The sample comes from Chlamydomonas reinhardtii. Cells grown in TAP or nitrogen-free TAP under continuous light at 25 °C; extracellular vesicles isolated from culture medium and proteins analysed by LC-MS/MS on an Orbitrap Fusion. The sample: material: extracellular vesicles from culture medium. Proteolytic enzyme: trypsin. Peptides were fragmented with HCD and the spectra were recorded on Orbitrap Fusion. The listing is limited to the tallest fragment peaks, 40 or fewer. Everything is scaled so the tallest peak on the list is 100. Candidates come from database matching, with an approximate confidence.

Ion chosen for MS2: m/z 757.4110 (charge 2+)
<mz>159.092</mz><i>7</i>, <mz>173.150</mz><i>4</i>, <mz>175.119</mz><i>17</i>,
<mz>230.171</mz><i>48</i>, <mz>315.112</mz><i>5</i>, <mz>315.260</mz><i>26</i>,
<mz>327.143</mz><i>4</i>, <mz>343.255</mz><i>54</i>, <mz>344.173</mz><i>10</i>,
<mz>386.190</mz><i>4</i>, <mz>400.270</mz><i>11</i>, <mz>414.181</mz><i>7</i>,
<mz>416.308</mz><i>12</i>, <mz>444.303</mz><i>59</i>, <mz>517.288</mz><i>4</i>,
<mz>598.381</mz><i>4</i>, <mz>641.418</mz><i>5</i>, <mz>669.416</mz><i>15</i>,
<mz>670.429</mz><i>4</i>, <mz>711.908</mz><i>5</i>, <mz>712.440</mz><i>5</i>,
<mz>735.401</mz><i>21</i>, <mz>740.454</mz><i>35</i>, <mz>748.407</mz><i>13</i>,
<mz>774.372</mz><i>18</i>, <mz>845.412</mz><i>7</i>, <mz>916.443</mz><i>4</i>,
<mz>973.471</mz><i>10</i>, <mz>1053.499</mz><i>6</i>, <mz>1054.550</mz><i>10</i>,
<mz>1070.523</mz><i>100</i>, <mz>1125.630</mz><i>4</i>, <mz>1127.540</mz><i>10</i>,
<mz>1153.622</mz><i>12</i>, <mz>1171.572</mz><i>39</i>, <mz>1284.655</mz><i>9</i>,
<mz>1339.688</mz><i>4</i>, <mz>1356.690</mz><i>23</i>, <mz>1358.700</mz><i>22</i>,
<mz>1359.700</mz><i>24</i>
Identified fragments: y_1 (175.12), y_4 (517.29), y_6 (774.37), y_7 (845.41), y_8 (916.44), y_9 (973.47), y_10 (1070.52), y_11 (1171.57), b_1 (343.26), b_2 (444.30), b_4 (598.38), b_5 (669.42), b_6 (740.45), b_9 (1054.55), b_10 (1153.62), y_2-NH3 (344.17), y_10-NH3 (1053.50), a_1 (315.26), a_2 (416.31), a_5 (641.42), a_10 (1125.63), parent-H2O^2 (748.41), int PC[Carbamidomethyl]G (315.11), int PC[Carbamidomethyl]GV (414.18), Imm-W (159.09), whole tag (230.17)
Rank 1: [TMT6plex]-LTPGAAPC[Carbamidomethyl]GVWR
Match probability: 0.99
Modified residues: a TMT 6/10/11-plex tag on the N-terminus and carbamidomethylation on C8; Formula: C65[13C]4H109N18[15N]O17S; Theoretical neutral mass: 1512.8074 Da; Explained intensity: 78%; Cleavages seen: 10 of 11; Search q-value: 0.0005; Taxon: Chlamydomonas reinhardtii; Order not fixed by the main ion series: P7-C8